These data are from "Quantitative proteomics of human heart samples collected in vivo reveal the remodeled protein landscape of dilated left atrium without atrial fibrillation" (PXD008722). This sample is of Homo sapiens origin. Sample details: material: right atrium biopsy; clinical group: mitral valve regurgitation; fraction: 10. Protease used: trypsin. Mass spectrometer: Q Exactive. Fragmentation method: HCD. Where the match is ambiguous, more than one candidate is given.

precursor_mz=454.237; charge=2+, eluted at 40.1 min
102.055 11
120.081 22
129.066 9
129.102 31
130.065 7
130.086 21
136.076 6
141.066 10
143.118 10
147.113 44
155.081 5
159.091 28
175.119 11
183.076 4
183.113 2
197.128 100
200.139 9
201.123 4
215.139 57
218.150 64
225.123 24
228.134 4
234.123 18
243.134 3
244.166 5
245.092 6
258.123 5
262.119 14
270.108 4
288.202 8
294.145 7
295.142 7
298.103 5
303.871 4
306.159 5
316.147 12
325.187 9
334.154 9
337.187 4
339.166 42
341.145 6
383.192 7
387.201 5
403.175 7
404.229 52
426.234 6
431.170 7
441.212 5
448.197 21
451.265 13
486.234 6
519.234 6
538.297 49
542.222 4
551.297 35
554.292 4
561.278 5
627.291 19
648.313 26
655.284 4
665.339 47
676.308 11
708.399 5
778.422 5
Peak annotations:
- 147.113: y1 +K
- 218.150: y2 +A
- 404.229: y3 +W
- 551.297: y4 +F
- 665.339: y5 +N
- 778.422: y6 +L
- 243.134: b2 +EL
- 129.102: y1-H2O
- 130.086: y1-NH3
- 200.139: y2-H2O
- 201.123: y2-NH3
- 387.201: y3-NH3
- 648.313: y5-NH3
- 225.123: b2-H2O
- 339.166: b3-H2O
- 486.234: b4-H2O
- 102.055: a1
- 215.139: a2
- 228.134: int. LN
- 234.123: int. NF-CO
- 258.123: int. WA
- 262.119: int. NF
- 306.159: int. FW-CO
- 334.154: int. FW
- 448.197: int. NFW
- 519.234: int. NFWA
- 561.278: int. LNFW
- 120.081: imm. F
- 159.091: imm. W
Best candidate: ELNFWAK
Confidence: very high
PTMs: none
Calculated monoisotopic mass: 906.4600 Da
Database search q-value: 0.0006
Protein's organism: Homo sapiens